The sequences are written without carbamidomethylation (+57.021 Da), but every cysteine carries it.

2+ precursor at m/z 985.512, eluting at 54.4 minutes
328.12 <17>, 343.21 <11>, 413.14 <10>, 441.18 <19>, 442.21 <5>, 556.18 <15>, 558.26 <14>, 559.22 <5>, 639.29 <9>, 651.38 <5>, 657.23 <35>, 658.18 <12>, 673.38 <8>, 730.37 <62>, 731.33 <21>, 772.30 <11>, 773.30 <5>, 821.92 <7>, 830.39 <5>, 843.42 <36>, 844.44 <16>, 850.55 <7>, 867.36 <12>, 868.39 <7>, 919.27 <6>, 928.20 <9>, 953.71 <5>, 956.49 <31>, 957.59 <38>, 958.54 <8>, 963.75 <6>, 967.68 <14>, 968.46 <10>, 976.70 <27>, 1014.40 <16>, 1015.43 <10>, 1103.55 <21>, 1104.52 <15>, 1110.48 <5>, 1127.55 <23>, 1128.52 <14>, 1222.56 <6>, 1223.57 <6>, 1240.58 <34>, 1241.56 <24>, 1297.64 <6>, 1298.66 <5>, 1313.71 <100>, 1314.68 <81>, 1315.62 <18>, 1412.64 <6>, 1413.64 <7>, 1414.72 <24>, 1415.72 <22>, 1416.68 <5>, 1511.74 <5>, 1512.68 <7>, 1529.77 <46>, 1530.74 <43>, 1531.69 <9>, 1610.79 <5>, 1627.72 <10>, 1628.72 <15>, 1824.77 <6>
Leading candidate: PDIDTDPLFLLGDSQPVK (confidence 98%)
Elemental formula: C89H140N20O30
Calculated mass: 1969.0044 Da
Intensity explained: 75%
Bond coverage: 9 of 17
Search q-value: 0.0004
Specificity: one end was not made by the enzyme
Residues whose order the peaks leave open: P1-D4, T5-D6, P7-L8, S14-Q15, P16-K18
Peak assignments:
ion	m/z
y3	343.21
y5	558.26
y6	673.38
y7	730.37
y8	843.42
y9	956.49
y10	1103.55
y12	1313.71
y14	1529.77
b4	441.18
b6	657.23
b8	867.36
b9	1014.40
b10	1127.55
b11	1240.58
b12	1297.64
b13	1412.64
b15	1627.72
y14-H2O	1511.74
y14-NH3	1512.68
b6-H2O	639.29
b10-NH3	1110.48
b11-H2O	1222.56
b15-NH3	1610.79
a4	413.14
precursor-H2O++	976.70
b4 isotope	442.21
y5 isotope	559.22
b6 isotope	658.18
y7 isotope	731.33
y8 isotope	844.44
b8 isotope	868.39
b9 isotope	1015.43
y10 isotope	1104.52
b10 isotope	1128.52
b11-H2O isotope	1223.57
b11 isotope	1241.56
b12 isotope	1298.66
y12 isotope	1314.68
y14 isotope	1530.74

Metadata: Sample conditions: run type: standard; material: synthetic tryptic peptide pool. MS instrument: Orbitrap Fusion ETD | fragmentation: CID. MS2 resolution: low (0.5 m/z tolerance). These are synthetic peptides, not a digest.